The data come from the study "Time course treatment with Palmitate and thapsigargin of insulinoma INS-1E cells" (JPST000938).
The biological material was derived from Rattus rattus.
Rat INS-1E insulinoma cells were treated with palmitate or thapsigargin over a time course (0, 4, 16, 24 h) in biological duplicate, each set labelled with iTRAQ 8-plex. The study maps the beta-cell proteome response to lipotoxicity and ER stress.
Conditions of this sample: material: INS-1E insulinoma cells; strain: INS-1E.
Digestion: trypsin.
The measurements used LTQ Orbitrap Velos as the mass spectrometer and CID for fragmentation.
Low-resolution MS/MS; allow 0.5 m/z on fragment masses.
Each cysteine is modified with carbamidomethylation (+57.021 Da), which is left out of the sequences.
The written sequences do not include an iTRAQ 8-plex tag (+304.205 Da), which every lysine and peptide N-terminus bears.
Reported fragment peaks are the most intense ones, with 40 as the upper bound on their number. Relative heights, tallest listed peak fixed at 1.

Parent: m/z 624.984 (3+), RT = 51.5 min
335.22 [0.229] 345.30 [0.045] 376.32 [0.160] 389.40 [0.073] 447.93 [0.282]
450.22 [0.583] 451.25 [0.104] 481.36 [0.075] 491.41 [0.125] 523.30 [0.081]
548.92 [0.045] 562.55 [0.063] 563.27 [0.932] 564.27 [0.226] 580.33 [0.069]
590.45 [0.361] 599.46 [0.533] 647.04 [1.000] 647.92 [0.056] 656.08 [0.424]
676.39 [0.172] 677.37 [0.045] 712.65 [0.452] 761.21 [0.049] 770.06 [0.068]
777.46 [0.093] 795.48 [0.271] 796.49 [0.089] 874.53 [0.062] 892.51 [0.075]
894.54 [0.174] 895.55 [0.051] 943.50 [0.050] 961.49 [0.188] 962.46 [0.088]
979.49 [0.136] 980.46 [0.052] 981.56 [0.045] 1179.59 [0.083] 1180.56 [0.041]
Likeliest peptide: AFGSQVSDTLLDCR (near certain)
Modified residues: only the fixed ones
Calculated mass: 1871.9354 Da
Intensity explained: 96%
Cleavages seen: 11 of 13
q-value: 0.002
Precursor neutral mass: 1871.930 Da
Residues whose order the peaks leave open: S4-Q5, C13-R14
Peaks accounted for:
ion	m/z
y2 +CR	335.22
y3 +D	450.22
y4 +L	563.27
y5 +L	676.39
y6 +T	777.46
y6²⁺	389.40
y7 +D	892.51
y8 +S	979.49
b1 +A	376.32
b2 +F	523.30
b3 +G	580.33
b5 +SQ	795.48
b6 +V	894.54
b6²⁺	447.93
b7²⁺ +S	491.41
b8²⁺ +D	548.92
b9²⁺ +T	599.46
b10²⁺ +L	656.08
b11²⁺ +L	712.65
b12²⁺ +D	770.06
y7-H2O	874.53
y8-H2O	961.49
y8-H2O²⁺	481.36
b9-H2O	1179.59
b9-H2O²⁺	590.45
b10-H2O²⁺ or y11²⁺	647.04
y3 13C	451.25
y4 13C	564.27
y5 13C	677.37
b5 13C	796.49
b6 13C	895.55
y8-H2O 13C	962.46
y8 13C	980.46
b9-H2O 13C	1180.56